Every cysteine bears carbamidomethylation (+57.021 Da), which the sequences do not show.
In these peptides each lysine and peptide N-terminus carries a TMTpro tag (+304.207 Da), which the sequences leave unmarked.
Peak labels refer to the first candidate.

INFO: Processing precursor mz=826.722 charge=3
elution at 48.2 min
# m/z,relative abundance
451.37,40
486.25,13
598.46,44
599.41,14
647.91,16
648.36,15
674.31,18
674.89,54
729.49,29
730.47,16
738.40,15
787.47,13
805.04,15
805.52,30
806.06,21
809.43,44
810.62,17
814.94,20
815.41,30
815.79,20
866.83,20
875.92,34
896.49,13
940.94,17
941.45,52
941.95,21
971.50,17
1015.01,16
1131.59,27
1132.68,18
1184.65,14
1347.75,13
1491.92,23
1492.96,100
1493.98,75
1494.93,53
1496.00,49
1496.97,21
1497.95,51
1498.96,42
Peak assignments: y1 +K 451.37, y2 +M(+15.99) 598.46, y3 +M 729.49, y5 +NQ 971.50, y5^2 486.25, y6 +C 1131.59, y7^2 +Y 647.91, b5 738.40, b6 +A 809.43, b7 +S 896.49, b10 +SSN 1184.65, b11 +Y 1347.75, b11^2 674.31, b15^2 or y14-H2O^2 940.94, y2 isotope 599.41, y3 isotope 730.47, b6 isotope 810.62, y6 isotope 1132.68
Match: SSTSAASSSNYCNQMM(+15.99)K, probability 98%
Modified residues: oxidation on M16; Share of listed intensity explained: 33%; Bonds covered: 9 of 16; Observed mass: 2477.144 Da; Residues whose order the peaks leave open: S1-A5, S8-N10, N13-Q14

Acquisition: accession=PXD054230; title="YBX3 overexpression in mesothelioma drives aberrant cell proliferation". The sample derives from Homo sapiens. Recorded for this sample: material: cultured cells; extract: OOPS interface (RNA-bound proteins); mixed conditions: mesothelioma patient-derived cell lines 7T, 8T, 13T and healthy primary control cells. The peptides come from proteins digested with trypsin. The fragmentation method was CID, and the measurements were made on Orbitrap Fusion Lumos. Expect fragment mass errors of up to 0.5 m/z.